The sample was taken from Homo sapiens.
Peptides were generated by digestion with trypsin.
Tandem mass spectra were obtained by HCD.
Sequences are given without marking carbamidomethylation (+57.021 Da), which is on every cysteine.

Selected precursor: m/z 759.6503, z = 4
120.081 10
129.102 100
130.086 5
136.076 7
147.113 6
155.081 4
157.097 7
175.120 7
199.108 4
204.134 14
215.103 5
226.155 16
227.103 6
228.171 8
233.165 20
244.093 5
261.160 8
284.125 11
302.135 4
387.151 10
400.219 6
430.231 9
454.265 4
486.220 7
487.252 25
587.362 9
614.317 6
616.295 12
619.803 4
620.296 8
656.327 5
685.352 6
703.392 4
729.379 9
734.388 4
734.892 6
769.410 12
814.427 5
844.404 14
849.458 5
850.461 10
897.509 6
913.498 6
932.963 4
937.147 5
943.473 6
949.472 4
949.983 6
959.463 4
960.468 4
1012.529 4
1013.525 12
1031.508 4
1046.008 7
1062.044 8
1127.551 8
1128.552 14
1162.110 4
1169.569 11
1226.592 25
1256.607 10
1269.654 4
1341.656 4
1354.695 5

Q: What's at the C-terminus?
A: Lysine [K].

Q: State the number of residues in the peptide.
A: 29 amino acid residues.

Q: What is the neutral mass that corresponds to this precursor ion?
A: The m/z less the proton mass (1.00728), all multiplied by 4, is 3034.572 Da.

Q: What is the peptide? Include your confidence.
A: VKGDVDVSLPKVESDLKGPEVDIEGPEGK
Match confidence: 0.99

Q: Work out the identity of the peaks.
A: {"129.102": "y(1)-H2O", "130.086": "y(1)-NH3", "147.113": "y(1)", "204.134": "y(2)", "228.171": "b(2)", "284.125": "int. GPE", "302.135": "int. DVS", "387.151": "int. GDVD", "400.219": "b(4)", "430.231": "y(4)", "454.265": "int. PKVE", "487.252": "y(5)", "614.317": "b(6)", "616.295": "y(6)", "656.327": "int. PKVESD", "729.379": "y(7)", "734.388": "y(14) 2+", "734.892": "y(14) 2+ M+1", "844.404": "y(8)", "913.498": "b(9)", "943.473": "y(9)", "949.472": "y(18) 2+", "1012.529": "precursor 3+", "1013.525": "y(19) 2+", "1062.044": "y(20) 2+", "1162.110": "y(22) 2+", "1169.569": "y(11)", "1226.592": "y(12)", "1354.695": "y(13)"}

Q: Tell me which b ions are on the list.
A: b2, b4, b6 and b9.

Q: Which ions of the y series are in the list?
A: y1, y2, y4, y5, y6, y7, y8, y9, y11, y12, y13, y14, y18, y19, y20 and y22.

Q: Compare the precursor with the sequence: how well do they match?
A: With a calculated m/z of 759.6500, the error comes to +0.4 ppm.